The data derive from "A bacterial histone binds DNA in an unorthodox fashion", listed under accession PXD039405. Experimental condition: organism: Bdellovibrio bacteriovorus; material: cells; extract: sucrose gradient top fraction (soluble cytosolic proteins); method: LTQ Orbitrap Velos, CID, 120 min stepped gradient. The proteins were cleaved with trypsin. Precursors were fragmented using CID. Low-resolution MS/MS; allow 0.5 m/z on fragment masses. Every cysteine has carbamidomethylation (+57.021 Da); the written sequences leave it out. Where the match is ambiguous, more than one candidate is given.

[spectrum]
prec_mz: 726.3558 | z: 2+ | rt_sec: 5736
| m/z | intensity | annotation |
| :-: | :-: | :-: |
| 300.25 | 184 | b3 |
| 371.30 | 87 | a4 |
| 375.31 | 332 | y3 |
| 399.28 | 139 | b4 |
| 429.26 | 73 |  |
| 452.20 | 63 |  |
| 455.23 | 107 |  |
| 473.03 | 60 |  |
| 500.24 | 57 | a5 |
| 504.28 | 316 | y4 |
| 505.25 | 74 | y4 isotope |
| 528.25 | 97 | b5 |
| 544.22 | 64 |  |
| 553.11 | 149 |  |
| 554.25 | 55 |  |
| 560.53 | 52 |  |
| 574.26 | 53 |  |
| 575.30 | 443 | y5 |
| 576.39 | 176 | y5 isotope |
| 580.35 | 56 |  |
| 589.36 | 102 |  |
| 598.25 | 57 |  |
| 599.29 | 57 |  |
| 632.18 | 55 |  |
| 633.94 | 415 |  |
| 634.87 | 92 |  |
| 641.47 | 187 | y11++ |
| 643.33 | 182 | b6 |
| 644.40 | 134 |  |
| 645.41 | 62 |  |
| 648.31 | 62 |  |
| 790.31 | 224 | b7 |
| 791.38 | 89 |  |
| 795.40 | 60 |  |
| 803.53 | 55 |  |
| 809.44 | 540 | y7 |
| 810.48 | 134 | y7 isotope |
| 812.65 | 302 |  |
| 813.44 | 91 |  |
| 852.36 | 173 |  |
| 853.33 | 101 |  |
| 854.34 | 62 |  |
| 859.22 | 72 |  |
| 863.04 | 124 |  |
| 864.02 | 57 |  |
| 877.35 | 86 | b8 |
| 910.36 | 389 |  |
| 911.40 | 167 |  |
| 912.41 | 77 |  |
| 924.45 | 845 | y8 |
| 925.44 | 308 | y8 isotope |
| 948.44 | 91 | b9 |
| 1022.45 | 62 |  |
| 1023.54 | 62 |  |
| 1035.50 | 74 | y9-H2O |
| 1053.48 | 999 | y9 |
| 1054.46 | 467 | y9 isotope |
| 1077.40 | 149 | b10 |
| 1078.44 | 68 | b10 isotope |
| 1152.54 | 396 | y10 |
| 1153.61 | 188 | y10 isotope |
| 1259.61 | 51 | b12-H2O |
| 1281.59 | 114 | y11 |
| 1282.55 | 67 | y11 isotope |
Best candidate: VAEVEDFSAESIR - firm
Error: +2.1 ppm
From protein: PilZ domain-containing protein (B9G79_03855, A0A1Z3N5S4)
Taxon: Bdellovibrio bacteriovorus
Order not fixed by the main ion series: V1-A2, S11-R13